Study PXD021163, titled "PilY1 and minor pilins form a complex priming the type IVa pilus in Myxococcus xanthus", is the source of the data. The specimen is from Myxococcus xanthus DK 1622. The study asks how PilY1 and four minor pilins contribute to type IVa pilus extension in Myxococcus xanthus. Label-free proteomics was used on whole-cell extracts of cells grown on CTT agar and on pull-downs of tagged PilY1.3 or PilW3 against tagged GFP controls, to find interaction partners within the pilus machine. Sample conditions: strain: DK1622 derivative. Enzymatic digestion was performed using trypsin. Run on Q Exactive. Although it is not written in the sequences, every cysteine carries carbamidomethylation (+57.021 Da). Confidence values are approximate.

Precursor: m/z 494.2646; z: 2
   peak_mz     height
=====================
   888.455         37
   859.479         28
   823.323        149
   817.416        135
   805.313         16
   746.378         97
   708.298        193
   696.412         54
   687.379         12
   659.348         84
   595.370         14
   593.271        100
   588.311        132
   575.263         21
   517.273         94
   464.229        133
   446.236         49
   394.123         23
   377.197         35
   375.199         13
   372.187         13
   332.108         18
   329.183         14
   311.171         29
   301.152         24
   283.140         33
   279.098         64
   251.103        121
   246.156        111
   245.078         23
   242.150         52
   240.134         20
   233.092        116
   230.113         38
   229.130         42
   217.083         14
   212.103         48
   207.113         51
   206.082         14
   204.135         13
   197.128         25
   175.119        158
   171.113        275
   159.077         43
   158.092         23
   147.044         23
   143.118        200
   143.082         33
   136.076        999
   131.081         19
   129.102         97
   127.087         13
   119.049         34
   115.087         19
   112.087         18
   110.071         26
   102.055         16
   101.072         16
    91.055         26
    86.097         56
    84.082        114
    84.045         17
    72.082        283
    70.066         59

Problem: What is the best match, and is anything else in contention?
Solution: VAASAAAAEAR - secure

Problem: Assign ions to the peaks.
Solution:
- 72.082: immonium V
- 84.045: immonium E-H2O
- 102.055: immonium E
- 112.087: immonium R-NH3
- 143.118: a2
- 158.092: y1-NH3
- 171.113: b2
- 175.119: y1
- 212.103: AAS-H2O internal
- 229.130: y2-NH3
- 230.113: AAS internal
- 242.150: b3
- 246.156: y2
- 301.152: AASA internal
- 311.171: b4-H2O
- 329.183: b4
- 375.199: y3
- 446.236: y4
- 517.273: y5
- 588.311: y6
- 659.348: y7
- 746.378: y8
- 817.416: y9
- 888.455: y10
Likely interfering peptide: YDDESMAR (2+), giving b2 279.098, y3 377.197, b3 394.123, y4 464.229, y5 593.271, y6 708.298, y7 823.323